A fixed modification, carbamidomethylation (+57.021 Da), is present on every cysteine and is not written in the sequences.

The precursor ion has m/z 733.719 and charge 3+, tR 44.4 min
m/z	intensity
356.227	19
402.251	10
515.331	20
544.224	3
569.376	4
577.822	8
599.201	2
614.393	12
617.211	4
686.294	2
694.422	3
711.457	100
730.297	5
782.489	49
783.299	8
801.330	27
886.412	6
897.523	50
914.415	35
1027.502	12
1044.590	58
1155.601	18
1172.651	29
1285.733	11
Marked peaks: 356.227: y6(2+), 402.251: y3, 515.331: y4, 577.822: y10-H2O(2+), 614.393: y5, 686.294: b7, 694.422: y6-NH3, 711.457: y6, 782.489: y7, 801.330: b8, 897.523: y8, 914.415: b9, 1027.502: b10, 1044.590: y9, 1172.651: y10, 1285.733: y11
Ranking:
- ALGEAQ(+0.98)DDILQFDAPVLINR (highly likely)
Chemical formula: C97H155N25O33
Monoisotopic mass: 2198.1219 Da
Share of listed intensity explained: 90%
Bond coverage: 11 of 19
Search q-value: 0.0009

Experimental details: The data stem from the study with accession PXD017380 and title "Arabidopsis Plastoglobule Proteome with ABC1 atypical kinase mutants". Sample: Arabidopsis thaliana. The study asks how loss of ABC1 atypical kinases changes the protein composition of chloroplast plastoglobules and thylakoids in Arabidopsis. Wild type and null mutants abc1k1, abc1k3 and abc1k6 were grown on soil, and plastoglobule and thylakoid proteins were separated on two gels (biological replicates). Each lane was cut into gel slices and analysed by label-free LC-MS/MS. The sample: strain: Col-0; time: 2.5 weeks growth; medium: soil, 16 hour photoperiod. Cleaved with trypsin. Source instrument: Q Exactive.